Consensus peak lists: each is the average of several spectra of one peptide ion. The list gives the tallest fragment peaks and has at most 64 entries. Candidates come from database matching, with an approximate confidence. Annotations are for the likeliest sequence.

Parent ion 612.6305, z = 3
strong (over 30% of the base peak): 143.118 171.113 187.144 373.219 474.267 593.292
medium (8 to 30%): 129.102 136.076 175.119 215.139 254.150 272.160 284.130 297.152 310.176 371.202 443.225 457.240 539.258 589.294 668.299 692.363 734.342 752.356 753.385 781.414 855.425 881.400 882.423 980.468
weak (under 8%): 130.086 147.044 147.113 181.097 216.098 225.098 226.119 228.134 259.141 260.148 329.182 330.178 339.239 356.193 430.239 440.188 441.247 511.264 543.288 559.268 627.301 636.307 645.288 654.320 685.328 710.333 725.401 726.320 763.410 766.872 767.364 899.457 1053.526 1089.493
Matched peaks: 143.118 a2 | 187.144 internal IT-CO | 171.113 b2 | 474.267 y4 | 373.219 y3 | 457.240 y4-NH3 | 136.076 immonium Y | 272.160 b3 | 254.150 b3-H2O | 175.119 y1 | 881.400 y7 | 215.139 internal IT | 980.468 y8 | 589.294 y5 | 752.356 y6 | 734.342 y6-H2O | 440.188 internal NTSH | 710.333 y12^2 | 216.098 internal NT | 559.268 y9^2 | 259.141 y2-NH3 | 225.098 internal SH | 356.193 y3-NH3
Candidate: GITI[Dioxidation]NTSHVEYDTPTR (confident, 99%)
Modified residues: dioxidation on I4; Chemical formula: C77H122N22O30

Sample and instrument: Sample from Escherichia coli. Dissociation method: HCD.